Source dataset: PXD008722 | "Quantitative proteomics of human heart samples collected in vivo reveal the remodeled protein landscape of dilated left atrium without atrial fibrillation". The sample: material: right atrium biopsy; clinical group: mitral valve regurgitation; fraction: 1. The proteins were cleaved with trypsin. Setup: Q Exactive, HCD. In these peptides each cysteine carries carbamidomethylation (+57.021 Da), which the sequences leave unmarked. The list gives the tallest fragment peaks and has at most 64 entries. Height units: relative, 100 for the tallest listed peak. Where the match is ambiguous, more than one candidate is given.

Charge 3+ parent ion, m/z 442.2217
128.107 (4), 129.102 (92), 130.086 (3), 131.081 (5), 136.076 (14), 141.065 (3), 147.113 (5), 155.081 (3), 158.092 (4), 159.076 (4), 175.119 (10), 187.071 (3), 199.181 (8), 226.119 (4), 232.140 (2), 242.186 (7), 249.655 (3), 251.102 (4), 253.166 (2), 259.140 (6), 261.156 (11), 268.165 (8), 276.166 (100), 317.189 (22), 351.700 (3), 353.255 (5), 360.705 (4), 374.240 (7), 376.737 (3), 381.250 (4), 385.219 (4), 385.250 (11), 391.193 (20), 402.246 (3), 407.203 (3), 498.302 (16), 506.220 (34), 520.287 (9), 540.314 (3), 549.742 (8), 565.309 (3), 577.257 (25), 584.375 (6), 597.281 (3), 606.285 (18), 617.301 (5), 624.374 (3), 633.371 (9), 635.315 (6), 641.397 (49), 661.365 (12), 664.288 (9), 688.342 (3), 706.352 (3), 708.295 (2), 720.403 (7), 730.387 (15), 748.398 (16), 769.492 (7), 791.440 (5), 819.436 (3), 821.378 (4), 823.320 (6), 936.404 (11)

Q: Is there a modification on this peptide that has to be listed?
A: No modification to report.

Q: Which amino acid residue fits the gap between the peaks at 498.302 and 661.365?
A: That is a gap of 163.063, so it matches tyrosine (Y) (residue mass 163.063).

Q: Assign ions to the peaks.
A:
175.119	y1
276.166	y2
391.193	y3
506.220	y4
577.257	y5
664.288	y6
549.742	y9(2+)
606.285	y10(2+)
498.302	b4
249.655	b4(2+)
661.365	b5
748.398	b6
819.436	b7
158.092	y1-17
259.140	y2-17
597.281	y10-18(2+)
730.387	b6-18
199.181	a2
633.371	a5
720.403	a6
791.440	a7
131.081	internal-SA-28
141.065	internal-SA-18
159.076	internal-SA
187.071	internal-AD
251.102	internal-YS
385.219	internal-LRD
136.076	imm Y

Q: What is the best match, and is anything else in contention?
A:
1. LLRDYSADDTR (confidence 99%)

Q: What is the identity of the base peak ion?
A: The ion y2 accounts for m/z 276.166: the last 2 residues (TR), charge 1+.

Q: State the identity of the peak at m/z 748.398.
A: That's b6 at m/z 748.398, in other words the first 6 residues (LLRDYS), charge 1+.

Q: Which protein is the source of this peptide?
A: Dystrophin (DMD, P11532), residues 2647 to 2657.